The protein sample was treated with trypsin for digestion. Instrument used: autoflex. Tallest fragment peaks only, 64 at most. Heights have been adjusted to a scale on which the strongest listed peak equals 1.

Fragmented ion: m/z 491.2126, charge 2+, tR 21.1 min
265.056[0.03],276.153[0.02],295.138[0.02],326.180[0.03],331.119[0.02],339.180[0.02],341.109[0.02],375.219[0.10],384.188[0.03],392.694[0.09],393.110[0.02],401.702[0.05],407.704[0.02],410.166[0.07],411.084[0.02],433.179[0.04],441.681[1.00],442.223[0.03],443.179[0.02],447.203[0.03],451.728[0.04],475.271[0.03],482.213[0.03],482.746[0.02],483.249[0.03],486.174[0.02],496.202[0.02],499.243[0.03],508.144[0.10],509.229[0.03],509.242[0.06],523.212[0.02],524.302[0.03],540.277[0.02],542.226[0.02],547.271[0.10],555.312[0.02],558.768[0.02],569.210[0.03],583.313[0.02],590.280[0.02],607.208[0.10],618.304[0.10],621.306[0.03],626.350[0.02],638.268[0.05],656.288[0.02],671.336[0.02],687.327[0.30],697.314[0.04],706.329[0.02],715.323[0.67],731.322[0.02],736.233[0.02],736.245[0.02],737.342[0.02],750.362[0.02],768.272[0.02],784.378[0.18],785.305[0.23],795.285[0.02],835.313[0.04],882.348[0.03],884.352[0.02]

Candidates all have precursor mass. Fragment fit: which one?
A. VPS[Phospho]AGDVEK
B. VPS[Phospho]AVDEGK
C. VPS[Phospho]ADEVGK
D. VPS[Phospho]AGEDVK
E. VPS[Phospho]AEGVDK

Which one? A, VPS[Phospho]AGDVEK. In terms of matched b and y ions, the counts are 9 for A, 6 for B, 6 for C, 7 for D and 6 for E.

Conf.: near certain, 99%
Ion assignments: 441.681 y8++ | 687.327 y7-H3PO4+ | 785.305 y7+ | 784.378 y8-H3PO4+ | 375.219 y3+ | 618.304 y6+ | 508.144 internal PS[Phospho]AGD | 607.208 b6+ | 547.271 y5+ | 392.694 y8-H3PO4++ | 433.179 y8-NH3++ | 835.313 b8+ | 882.348 y8+ | 265.056 internal PS[Phospho] | 509.229 b6-H3PO4+ | 442.223 parent-H3PO4++ | 482.213 parent-H2O++ | 737.342 b8-H3PO4+ | 276.153 y2+ | 768.272 y7-NH3+